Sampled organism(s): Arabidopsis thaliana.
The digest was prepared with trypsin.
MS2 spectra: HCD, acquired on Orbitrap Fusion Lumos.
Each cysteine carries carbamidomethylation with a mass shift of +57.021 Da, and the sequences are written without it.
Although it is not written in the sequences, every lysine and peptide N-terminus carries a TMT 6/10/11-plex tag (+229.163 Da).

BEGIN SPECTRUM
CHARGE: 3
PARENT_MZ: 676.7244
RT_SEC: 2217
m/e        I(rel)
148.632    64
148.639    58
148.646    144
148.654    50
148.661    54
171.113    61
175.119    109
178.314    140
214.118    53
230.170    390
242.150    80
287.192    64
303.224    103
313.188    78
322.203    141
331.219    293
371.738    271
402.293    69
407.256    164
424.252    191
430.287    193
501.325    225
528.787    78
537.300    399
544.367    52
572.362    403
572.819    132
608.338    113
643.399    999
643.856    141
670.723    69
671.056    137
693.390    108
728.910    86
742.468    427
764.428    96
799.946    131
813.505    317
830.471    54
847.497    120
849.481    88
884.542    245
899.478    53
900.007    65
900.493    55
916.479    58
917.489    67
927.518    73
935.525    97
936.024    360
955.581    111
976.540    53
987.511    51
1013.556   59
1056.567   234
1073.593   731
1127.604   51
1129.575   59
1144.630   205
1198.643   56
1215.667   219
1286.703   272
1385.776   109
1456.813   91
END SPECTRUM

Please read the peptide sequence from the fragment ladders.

Precursor record: m/z 676.7244 | charge 3+ | neutral mass 2027.151 Da.

y ladder from the C-terminus, baseline water + proton = 19.018:
y1 175.119: +156.101 = R
y 847.497: +672.378 = residues not identified by this step
y 976.540: +129.043 = E
y 1073.593: +97.053 = P
y 1144.630: +71.037 = A
y 1215.667: +71.037 = A
y 1286.703: +71.036 = A
y 1385.776: +99.073 = V
y 1456.813: +71.037 = A
Subtract the last y ion from the whole peptide (MH+): 571.35 = maybe R + W, after taking off the terminal +229.16; order not shown

b-ion series, N-terminus onward, starting at 1.007 (a proton):
b1 331.219: +330.212 = T with the terminal +229.16
b2 430.287: +99.068 = V
b3 501.325: +71.038 = A
b4 572.362: +71.037 = A
b5 643.399: +71.037 = A
b6 742.468: +99.069 = V
b7 813.505: +71.037 = A
b8 884.542: +71.037 = A
b9 955.581: +71.039 = A

So far the sequence reads TVAAAVAAAPE<gap 672.378>R, with masses in place of the unread parts.

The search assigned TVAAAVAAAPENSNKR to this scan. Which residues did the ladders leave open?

672.378: NSNK(tmt), 672.376 by calculation
Total: 2027.153 Da calculated, 2027.151 Da from the precursor.

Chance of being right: 99%
Annotation:
b5: 643.399
y7: 1073.593
b6: 742.468
b4: 572.362
y7++: 537.300
whole tag: 230.170
b7: 813.505
b1: 331.219
y10: 1286.703
b8: 884.542
y7-NH3: 1056.567
b3: 501.325
y9: 1215.667
y8: 1144.630
b2: 430.287
y5++: 424.252
y10++: 643.856
prec-NH3+++: 671.056
y8++: 572.819
y14++: 799.946
y5: 847.497
y9++: 608.338
b9: 955.581
y1: 175.119
y11: 1385.776
y11++: 693.390
a1: 303.224
y13++: 764.428
y12: 1456.813
y15++: 849.481
y12++: 728.910
int VAA: 242.150
y7-NH3++: 528.787
int VAAA: 313.188
prec-H2O+++: 670.723
a2: 402.293
int VA: 171.113
y9-NH3: 1198.643
y5-NH3: 830.471
int AAA: 214.118
y6: 976.540
int PENSNK: 899.478
a4: 544.367
y8-NH3: 1127.604